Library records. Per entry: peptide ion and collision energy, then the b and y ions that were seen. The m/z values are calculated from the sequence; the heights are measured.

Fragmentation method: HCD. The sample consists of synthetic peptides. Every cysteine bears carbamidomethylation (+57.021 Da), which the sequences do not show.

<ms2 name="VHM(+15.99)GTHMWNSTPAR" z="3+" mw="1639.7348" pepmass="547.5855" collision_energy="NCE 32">
<x>172.1080 175.1190 237.1346 246.1561 340.1527 343.2088 384.1700 405.6729 416.2090 441.1915 444.2565 481.7293 498.7126 531.2885 542.2391 550.2587 555.7340 599.2501 600.7826 629.2933 645.3315 679.2980 702.8110 771.3405 810.3386 831.4108 962.4512 1099.5101 1257.5793</x>
<height>1.0 23.0 79.0 2.0 34.0 32.0 7.0 11.0 4.0 1.0 18.0 4.0 7.0 49.0 14.0 14.0 9.0 3.0 4.0 17.0 100.0 21.0 43.0 7.0 12.0 80.0 25.0 4.0 1.0</height>
<ion>"y3^2" "y1" "b2" "y2" "b6^2" "y3" "b3" "b7^2" "y7^2" "b4" "y4" "y8^2" "b8^2" "y5" "b5" "y9^2" "b9^2" "b10^2" "y10^2" "y11^2" "y6" "b6" "y12^2" "y13^2" "b7" "y7" "y8" "y9" "y11"</ion>
</ms2>

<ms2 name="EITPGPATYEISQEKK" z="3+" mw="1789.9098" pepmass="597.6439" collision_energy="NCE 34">
<x>147.1128 243.1339 275.2078 310.1741 344.1816 366.7162 404.2504 431.2375 498.2558 512.7691 532.3090 563.2930 598.8115 619.3409 647.3379 666.3457 675.8486 724.3750 732.4250 767.3934 774.8989 861.4677 1024.5310 1125.5786 1196.6157 1293.6685 1350.6899</x>
<height>18.0 35.0 25.0 5.0 6.0 4.0 9.0 2.0 1.0 4.0 7.0 7.0 5.0 50.0 55.0 1.0 47.0 100.0 34.0 2.0 31.0 26.0 27.0 28.0 12.0 8.0 12.0</height>
<ion>"y1" "b2" "y2" "y5^2" "b3" "y6^2" "y3" "y7^2" "b5" "y8^2" "y4" "y9^2" "y10^2" "y5" "y11^2" "b7" "y12^2" "y13^2" "y6" "b8" "y14^2" "y7" "y8" "y9" "y10" "y11" "y12"</ion>
</ms2>

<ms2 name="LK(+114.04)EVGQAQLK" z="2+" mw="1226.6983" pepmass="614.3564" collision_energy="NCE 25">
<x>147.1128 260.1969 356.2292 388.2554 459.2926 484.7616 485.2718 541.3036 557.8144 584.3402 587.3511 641.3617 644.3726 743.4410 769.4203 840.4574 872.4836 968.5160 1081.6000</x>
<height>7.0 8.0 28.0 6.0 9.0 4.0 20.0 2.0 38.0 15.0 3.0 2.0 39.0 33.0 5.0 5.0 100.0 8.0 10.0</height>
<ion>"y1" "y2" "b2" "y3" "y4" "b8^2" "b3" "b9^2" "y9^2" "b4" "y5" "b5" "y6" "y7" "b6" "b7" "y8" "b8" "b9"</ion>
</ms2>

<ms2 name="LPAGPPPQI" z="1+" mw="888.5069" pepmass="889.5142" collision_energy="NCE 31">
<x>211.1441 260.1605 339.2027 357.2133 436.2554 454.2660 533.3082 551.3188 608.3402 630.3610 679.3774 758.4196 776.4301</x>
<height>5.0 2.0 8.0 18.0 22.0 99.0 12.0 100.0 23.0 1.0 4.0 11.0 25.0</height>
<ion>"b2" "y2" "b4" "y3" "b5" "y4" "b6" "y5" "y6" "b7" "y7" "b8" "y8"</ion>
</ms2>

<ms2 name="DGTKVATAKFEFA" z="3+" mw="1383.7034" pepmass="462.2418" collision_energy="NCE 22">
<x>173.0557 237.1234 274.1034 286.6556 337.1794 402.1983 407.2107 492.2635 501.2667 510.2797 556.3110 572.3038 574.8010 606.8348 635.3455 641.3293 648.3351 673.3515 712.3665 744.3887 813.4141 872.4836 983.5197</x>
<height>4.0 24.0 4.0 2.0 5.0 5.0 3.0 7.0 20.0 8.0 10.0 22.0 100.0 6.0 87.0 11.0 73.0 10.0 15.0 16.0 8.0 3.0 2.0</height>
<ion>"b2" "y2" "b3" "b6^2" "b7^2" "b4" "y7^2" "y9^2" "b5" "b10^2" "y10^2" "b6" "b11^2" "y11^2" "y12^2" "y5" "b12^2" "b7" "y6" "b8" "y7" "b9" "y9"</ion>
</ms2>

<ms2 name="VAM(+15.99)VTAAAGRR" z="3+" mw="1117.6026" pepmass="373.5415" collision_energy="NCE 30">
<x>171.1128 175.1190 230.1430 265.6615 301.1801 318.1482 351.7039 388.2415 401.2381 459.2786 474.7558 510.2744 530.3157 601.3528 702.4006 801.4689</x>
<height>28.6 21.4 3.6 3.6 12.5 10.7 64.3 5.4 100.0 8.9 51.8 58.9 8.9 14.3 16.1 3.6</height>
<ion>"b2" "y1" "y4^2" "y5^2" "y6^2" "b3" "y7^2" "y3" "y8^2" "y4" "y9^2" "y10^2" "y5" "y6" "y7" "y8"</ion>
</ms2>

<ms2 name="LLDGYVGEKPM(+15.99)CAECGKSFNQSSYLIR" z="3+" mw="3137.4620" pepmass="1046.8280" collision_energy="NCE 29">
<x>175.1190 227.1754 288.2030 342.2024 399.2238 401.2871 562.2871 564.3504 651.3824 661.3555 671.8593 700.3701 738.4145 780.3854 844.9067 847.4196 866.4730 880.4252 960.4406 980.5160 1006.4497 1082.4846 1127.5844 1146.5321 1214.6165 1239.5642 1289.0984 1342.7114 1426.1404 1456.6542 1559.7634 1688.8060</x>
<height>46.8 32.5 15.6 24.7 29.9 11.7 26.0 7.8 13.0 22.1 10.4 27.3 39.0 28.6 11.7 11.7 27.3 13.0 9.1 49.3 6.5 59.7 49.3 18.2 100.0 36.4 20.8 10.4 24.7 11.7 18.2 13.0</height>
<ion>"y1" "b2" "y2" "b3" "b4" "y3" "b5" "y4" "y5" "b6" "y11^2" "y12^2" "y6" "y13^2" "y14^2" "b8" "y7" "y15^2" "y16^2" "y8" "b18^2" "y18^2" "y9" "y19^2" "y10" "y21^2" "y22^2" "y11" "b25^2" "y25^2" "y13" "y14"</ion>
</ms2>

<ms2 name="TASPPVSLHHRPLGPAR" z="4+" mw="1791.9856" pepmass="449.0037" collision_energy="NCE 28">
<x>173.0921 175.1190 260.1241 347.5335 383.7378 400.2303 414.2389 447.2617 452.2672 479.6126 511.9636 520.7967 540.9742 577.3387 610.3671 620.8547 670.3889 718.9153 767.4417</x>
<height>18.0 2.0 3.0 3.0 2.0 1.0 3.0 3.0 9.0 43.0 77.0 9.0 12.0 3.0 3.0 21.0 14.0 100.0 4.0</height>
<ion>"b2" "y1" "b3" "y9^3" "y7^2" "y4" "y11^3" "y12^3" "y8^2" "y13^3" "y14^3" "y9^2" "y15^3" "y10^2" "y6" "y11^2" "y12^2" "y13^2" "y14^2"</ion>
</ms2>

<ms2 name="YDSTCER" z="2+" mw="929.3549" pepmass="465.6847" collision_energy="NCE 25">
<x>175.1190 279.0975 304.1616 326.6396 366.1296 464.1922 565.2399 652.2719 767.2988</x>
<height>6.0 53.0 4.0 3.0 5.0 13.0 17.0 100.0 53.0</height>
<ion>"y1" "b2" "y2" "y5^2" "b3" "y3" "y4" "y5" "y6"</ion>
</ms2>

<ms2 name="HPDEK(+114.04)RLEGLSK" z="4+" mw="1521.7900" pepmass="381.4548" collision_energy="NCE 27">
<x>147.1128 174.1181 234.1448 235.1190 347.2289 350.1459 373.8562 401.7427 404.2504 439.2174 462.5843 479.1885 533.2930 560.2807 588.7914 644.8464 645.3335</x>
<height>52.0 4.0 81.0 51.0 17.0 100.0 4.0 36.0 66.0 5.0 38.0 17.0 20.0 30.0 16.0 8.0 15.0</height>
<ion>"y1" "y3^2" "y2" "b2" "y3" "b3" "b8^3" "y7^2" "y4" "b6^2" "y11^3" "b4" "y5" "b8^2" "b9^2" "y10^2" "b10^2"</ion>
</ms2>

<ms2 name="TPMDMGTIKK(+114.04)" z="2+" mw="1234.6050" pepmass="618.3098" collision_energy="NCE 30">
<x>199.1077 261.1557 330.1482 389.2507 445.1751 502.3347 519.2595 567.7859 576.2156 603.3824 633.2371 660.4039 734.2848 791.4444 847.3688 906.4713 975.4638 1037.5118 1134.5646</x>
<height>24.0 31.0 6.0 41.0 30.0 12.0 6.0 100.0 8.0 11.0 4.0 45.0 4.0 40.0 4.0 59.0 3.0 47.0 5.0</height>
<ion>"b2" "y1" "b3" "y2" "b4" "y3" "y8^2" "y9^2" "b5" "y4" "b6" "y5" "b7" "y6" "b8" "y7" "b9" "y8" "y9"</ion>
</ms2>